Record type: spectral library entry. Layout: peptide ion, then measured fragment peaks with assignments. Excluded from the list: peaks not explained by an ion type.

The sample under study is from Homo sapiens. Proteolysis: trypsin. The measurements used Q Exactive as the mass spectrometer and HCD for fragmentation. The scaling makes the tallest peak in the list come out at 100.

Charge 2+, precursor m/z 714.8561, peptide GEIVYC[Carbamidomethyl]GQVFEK
101.072[47%] Imm-Q
120.082[52%] Imm-F
129.104[78%] y1-H2O
130.088[21%] y1-NH3
133.045[17%] Imm-C(cam)
136.078[39%] Imm-Y
147.115[61%] y1
187.073[58%] b2
272.167[21%] a3
300.159[88%] b3
423.231[25%] y3
867.417[50%] y7
1030.481[100%] y8
1129.562[33%] y9
Confidence in the match: 99%